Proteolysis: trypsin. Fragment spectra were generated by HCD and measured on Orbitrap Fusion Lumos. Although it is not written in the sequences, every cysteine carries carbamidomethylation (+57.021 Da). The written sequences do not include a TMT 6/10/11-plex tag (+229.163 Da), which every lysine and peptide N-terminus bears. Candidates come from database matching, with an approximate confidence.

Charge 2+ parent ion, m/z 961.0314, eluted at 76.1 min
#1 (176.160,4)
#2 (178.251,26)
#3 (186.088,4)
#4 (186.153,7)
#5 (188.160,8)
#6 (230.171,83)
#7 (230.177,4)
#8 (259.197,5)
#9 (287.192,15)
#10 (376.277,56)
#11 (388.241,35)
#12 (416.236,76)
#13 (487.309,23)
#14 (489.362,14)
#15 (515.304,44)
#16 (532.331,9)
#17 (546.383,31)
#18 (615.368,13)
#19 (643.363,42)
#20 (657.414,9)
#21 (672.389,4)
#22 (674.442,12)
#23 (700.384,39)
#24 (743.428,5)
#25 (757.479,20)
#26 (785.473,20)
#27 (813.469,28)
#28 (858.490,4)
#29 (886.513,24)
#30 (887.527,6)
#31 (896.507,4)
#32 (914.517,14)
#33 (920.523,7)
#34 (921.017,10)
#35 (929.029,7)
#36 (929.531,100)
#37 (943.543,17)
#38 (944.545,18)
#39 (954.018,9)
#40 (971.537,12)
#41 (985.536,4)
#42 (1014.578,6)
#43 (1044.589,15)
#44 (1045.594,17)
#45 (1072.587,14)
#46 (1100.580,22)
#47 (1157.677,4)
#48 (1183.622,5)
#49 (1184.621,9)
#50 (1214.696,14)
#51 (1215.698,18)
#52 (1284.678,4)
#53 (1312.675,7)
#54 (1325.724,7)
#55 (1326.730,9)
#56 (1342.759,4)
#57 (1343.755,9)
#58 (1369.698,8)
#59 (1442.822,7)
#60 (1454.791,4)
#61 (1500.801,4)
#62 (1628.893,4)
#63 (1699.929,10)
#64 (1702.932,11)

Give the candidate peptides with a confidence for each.
GEVQGLTGEM[+15.9949]QGLK, 99%

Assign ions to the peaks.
[(376.28, "y1"), (489.36, "y2"), (546.38, "y3"), (674.44, "y4"), (287.19, "b1"), (416.24, "b2"), (515.30, "b3"), (643.36, "b4"), (700.38, "b5"), (813.47, "b6"), (914.52, "b7"), (971.54, "b8"), (1100.58, "b9"), (657.41, "y4-NH3"), (757.48, "y5-CH4SO"), (1044.59, "y8-CH4SO"), (1157.68, "y9-CH4SO"), (1214.70, "y10-CH4SO"), (1342.76, "y11-CH4SO"), (896.51, "b7-H2O"), (1183.62, "b10-CH4SO"), (259.20, "a1"), (388.24, "a2"), (487.31, "a3"), (615.37, "a4"), (672.39, "a5"), (785.47, "a6"), (943.54, "a8"), (1072.59, "a9"), (929.03, "parent-CH4SO^2+"), (186.09, "internal QG"), (230.17, "intact tag"), (944.55, "a8 M+1"), (1045.59, "y8-CH4SO M+1"), (1215.70, "y10-CH4SO M+1")]

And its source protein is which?
Uncharacterized protein (Dhaf_0076, B8FY40), residues 35 to 48.

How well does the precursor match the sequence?
Calculated m/z: 961.0269; error: +4.7 ppm.

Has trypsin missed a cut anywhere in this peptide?
Missed cleavages: none.